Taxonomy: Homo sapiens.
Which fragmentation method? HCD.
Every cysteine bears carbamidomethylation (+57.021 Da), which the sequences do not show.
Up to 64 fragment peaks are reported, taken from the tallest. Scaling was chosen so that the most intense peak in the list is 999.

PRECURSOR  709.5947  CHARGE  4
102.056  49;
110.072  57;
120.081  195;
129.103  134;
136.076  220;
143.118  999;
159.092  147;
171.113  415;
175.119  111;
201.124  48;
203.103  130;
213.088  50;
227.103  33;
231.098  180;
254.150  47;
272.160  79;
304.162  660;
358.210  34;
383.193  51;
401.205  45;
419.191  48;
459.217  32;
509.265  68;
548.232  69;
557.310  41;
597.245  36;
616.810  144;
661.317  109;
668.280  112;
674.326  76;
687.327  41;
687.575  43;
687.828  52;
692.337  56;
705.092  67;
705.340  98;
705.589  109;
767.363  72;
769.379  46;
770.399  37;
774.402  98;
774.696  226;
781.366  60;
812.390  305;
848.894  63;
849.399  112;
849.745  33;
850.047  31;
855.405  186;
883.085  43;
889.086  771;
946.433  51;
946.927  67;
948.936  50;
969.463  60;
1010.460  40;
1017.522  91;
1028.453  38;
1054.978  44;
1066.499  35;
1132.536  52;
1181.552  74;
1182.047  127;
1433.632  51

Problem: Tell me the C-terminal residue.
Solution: It is arginine (R).

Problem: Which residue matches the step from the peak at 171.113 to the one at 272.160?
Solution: It works out to 101.047, which fits threonine (T) (residue mass 101.048).

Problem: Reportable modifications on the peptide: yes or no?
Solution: Reportable modification: yes; deamidation on N14.

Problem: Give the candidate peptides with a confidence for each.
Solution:
* AVTELGRPDAEYWN(deam)SQKDILEDER [probable, 95%]

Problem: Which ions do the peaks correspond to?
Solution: 175.119 is y1, 304.162 is y2, 419.191 is y3, 548.232 is y4, 661.317 is y5, 774.402 is y6, 1017.522 is y8, 509.265 is y8++, 616.810 is y10++, 674.326 is y11++, 767.363 is y12++, 848.894 is y13++, 948.936 is y15++, 1054.978 is y17++, 774.696 is y19+++, 812.390 is y20+++, 855.405 is y21+++, 889.086 is y22+++, 171.113 is b2, 272.160 is b3, 401.205 is b4, 254.150 is b3-H2O, 383.193 is b4-H2O, 143.118 is a2, 705.092 is p-H2O++++, 705.340 is p-NH3++++, 201.124 is int VT, 203.103 is int TE-CO, 213.088 is int PD, 231.098 is int TE, 102.056 is E immonium, 136.076 is Y immonium, 159.092 is W immonium, 705.589 is p-NH3++++ iso1, 849.399 is y13++ iso1

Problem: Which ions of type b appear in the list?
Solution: b2, b3 and b4.

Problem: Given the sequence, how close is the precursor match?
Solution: Since the calculated m/z is 709.5912, the error works out to +4.9 ppm.

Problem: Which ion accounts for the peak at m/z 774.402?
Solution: The peak at m/z 774.402 is the ion y6, which here means the last 6 residues (ILEDER), charge 1+.

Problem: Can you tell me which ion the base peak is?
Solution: m/z 143.118 corresponds to a2, i.e. the first 2 residues (AV), charge 1+, minus CO.